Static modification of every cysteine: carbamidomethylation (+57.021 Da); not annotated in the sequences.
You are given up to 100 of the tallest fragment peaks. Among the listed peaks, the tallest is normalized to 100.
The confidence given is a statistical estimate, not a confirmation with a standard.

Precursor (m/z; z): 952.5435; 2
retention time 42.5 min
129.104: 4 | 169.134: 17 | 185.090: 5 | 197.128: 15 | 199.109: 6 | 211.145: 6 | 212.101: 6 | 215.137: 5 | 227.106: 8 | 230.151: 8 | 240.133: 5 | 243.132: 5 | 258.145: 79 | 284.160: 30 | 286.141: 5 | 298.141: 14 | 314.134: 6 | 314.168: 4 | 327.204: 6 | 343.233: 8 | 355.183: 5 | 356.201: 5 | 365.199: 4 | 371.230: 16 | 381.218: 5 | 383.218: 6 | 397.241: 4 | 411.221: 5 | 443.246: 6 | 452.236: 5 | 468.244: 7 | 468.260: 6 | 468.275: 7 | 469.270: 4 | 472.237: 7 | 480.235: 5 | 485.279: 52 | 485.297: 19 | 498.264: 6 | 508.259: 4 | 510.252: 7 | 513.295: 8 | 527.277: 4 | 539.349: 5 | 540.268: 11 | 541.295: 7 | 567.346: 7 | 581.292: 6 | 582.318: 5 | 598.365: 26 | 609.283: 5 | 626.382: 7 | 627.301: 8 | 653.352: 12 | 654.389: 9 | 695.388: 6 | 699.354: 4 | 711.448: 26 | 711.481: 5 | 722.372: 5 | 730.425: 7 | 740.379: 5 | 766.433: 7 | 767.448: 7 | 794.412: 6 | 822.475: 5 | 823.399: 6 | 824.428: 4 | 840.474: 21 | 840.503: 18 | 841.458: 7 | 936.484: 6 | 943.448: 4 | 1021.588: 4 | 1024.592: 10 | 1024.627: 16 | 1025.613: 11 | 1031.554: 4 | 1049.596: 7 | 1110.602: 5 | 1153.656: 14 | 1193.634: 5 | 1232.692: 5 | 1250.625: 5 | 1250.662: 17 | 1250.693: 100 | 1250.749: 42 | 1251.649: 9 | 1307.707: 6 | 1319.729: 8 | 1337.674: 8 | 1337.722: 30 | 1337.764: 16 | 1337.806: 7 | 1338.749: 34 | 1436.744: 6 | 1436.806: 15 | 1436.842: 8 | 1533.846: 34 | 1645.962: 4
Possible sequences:
* SGLLPVSPEALELLPNVR - confident, 99%
Molecular formula: C86H146N22O26
Theoretical neutral mass: 1903.0779 Da
Mass error: -2.8 ppm
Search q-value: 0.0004
Fragment matches: int. PV-28 at 169.134, int. SP at 185.090, int. PV at 197.128, int. LP at 211.145, int. PN at 212.101, int. LE-28 at 215.137, a3 at 230.151, b3-18 at 240.133, int. LE at 243.132, b3 at 258.145, int. PVS at 284.160, int. PEA at 298.141, int. SPE at 314.134, int. EAL at 314.168, a4 at 343.233, b4 at 371.230, int. LPVS at 397.241, int. PEAL at 411.221, y4-17 at 468.260, b5 at 468.275, y4 at 485.279, int. PVSPE at 510.252, a6 at 539.349, int. PEALE at 540.268, b6 at 567.346, int. PVSPEA at 581.292, y5 at 598.365, a7 at 626.382, int. PEALEL at 653.352, b7 at 654.389, y6 at 711.448, y14^2+ at 767.448, y7-18 at 822.475, y7 at 840.503, y9 at 1024.627, y10 at 1153.656, b12 at 1193.634, y11-18 at 1232.692, y11 at 1250.693, y12-18 at 1319.729, y12 at 1337.722, y13 at 1436.806, y14 at 1533.846

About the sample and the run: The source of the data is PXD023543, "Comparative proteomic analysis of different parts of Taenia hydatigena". The material is from Taenia hydatigena. Digestion: trypsin. Mass spectrometer: TripleTOF 5600.